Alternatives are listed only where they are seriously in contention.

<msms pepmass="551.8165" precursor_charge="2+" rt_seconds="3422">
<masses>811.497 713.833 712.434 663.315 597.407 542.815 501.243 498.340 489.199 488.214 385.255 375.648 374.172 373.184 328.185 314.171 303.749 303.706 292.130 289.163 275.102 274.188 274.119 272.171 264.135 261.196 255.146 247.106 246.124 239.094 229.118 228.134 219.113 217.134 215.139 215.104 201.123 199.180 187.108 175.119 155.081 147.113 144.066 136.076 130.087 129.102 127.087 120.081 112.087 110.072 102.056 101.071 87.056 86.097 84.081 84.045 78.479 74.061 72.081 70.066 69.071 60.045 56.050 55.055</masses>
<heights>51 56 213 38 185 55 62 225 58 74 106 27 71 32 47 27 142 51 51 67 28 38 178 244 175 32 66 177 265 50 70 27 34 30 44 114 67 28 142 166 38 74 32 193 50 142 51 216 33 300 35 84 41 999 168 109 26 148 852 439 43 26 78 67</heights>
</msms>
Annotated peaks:
175.119 y1
272.171 y2
385.255 y3
498.340 y4
597.407 y5
712.434 y6
811.497 y7
292.130 b2
255.146 y2-NH3
274.119 b2-H2O
275.102 b2-NH3
373.184 b3-H2O
374.172 b3-NH3
488.214 b4-H2O
489.199 b4-NH3
101.071 a1
264.135 a2
542.815 precursor-H2O++
187.108 int VD-CO
215.104 int VD
314.171 int VDV
328.185 int DVL
70.066 imm P
72.081 imm V
84.045 imm Q-NH3
86.097 imm L/I
112.087 imm R-NH3
136.076 imm Y
Possible identities:
* QYVDVLIPR, 99%
Mods: none
Chemical formula: C51H83N13O14
Calculated monoisotopic mass: 1101.6182 Da
Share of listed intensity explained: 64%
Bond coverage: 7 of 8
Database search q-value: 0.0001
Protein match: Gamma-glutamyl phosphate reductase (proA, A0ABM9MTB7)
Residues: 193-201
Protein's organism: Fructobacillus tropaeoli
Measured neutral mass: 1101.618 Da
Residues whose order the peaks leave open: Q1-Y2

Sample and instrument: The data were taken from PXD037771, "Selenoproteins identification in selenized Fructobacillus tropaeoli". Sampled organism(s): Fructobacillus tropaeoli. Recorded for this sample: strain: CRL 2034; material: cell-free extract; medium: MRSf; time: 24 h growth; extract: size-exclusion chromatography selenium peak fraction, trypsin digest. Cleaved with trypsin. Setup: Q Exactive HF, HCD.